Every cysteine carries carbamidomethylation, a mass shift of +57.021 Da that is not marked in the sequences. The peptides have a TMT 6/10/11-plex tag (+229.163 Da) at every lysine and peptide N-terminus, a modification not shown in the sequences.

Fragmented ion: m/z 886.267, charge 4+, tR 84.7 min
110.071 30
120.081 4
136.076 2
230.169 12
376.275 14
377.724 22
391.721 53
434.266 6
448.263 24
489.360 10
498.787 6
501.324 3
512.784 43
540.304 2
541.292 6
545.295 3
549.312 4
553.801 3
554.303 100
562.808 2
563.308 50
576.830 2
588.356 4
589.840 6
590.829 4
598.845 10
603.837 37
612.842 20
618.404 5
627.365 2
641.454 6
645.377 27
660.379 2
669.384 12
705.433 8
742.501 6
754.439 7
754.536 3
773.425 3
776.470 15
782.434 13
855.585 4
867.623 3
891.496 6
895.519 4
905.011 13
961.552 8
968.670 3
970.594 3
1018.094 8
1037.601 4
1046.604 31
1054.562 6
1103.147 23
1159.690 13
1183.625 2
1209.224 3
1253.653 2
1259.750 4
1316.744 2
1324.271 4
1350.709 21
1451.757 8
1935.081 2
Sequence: SALSGHLETVILGLLKTPAQYDASELK
Match confidence: almost certain, 99%
Modified residues: only the fixed ones
Formula: C152[13C]12H272N35[15N]3O47
Theoretical neutral mass: 3541.0376 Da
Matched intensity: 86%
Bond coverage: 23 of 26
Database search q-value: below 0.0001
From protein: Annexin A2 (Anxa2, P07356)
Residues: 89-115
Stretches of unproven order: S1-L3, A19-Q20
Peak assignments:
b9-18^2+: 554.303
b6^2+: 391.721
b9^2+: 563.308
b8^2+: 512.784
b10-18^2+: 603.837
y15^2+: 1046.604
imm H: 110.071
b5: 645.377
b7^2+: 448.263
y16^2+: 1103.147
y10: 1350.709
b10^2+: 612.842
y5: 776.470
y1: 376.275
y12^2+: 905.011
y17^2+: 1159.690
b6: 782.434
whole tag: 230.169
b11^2+: 669.384
y2: 489.360
y11: 1451.757
y13^2+: 961.552
y4: 705.433
y14^2+: 1018.094
b13^2+: 754.439
y6: 891.496
internal GLLK: 641.454
y7: 1054.562
y3: 618.404
y19^2+: 1259.750
b7: 895.519
y15-18^2+: 1037.601
y20^2+: 1324.271
b4: 588.356
b3: 501.324
y18^2+: 1209.224
imm Y: 136.076
y9: 1253.653
b5-18: 627.365
b11-18^2+: 660.379

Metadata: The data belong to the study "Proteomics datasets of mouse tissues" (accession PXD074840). The sample was prepared from Mus musculus. The proteins were cleaved with trypsin. Spectra were recorded on Orbitrap Exploris 240 using HCD fragmentation.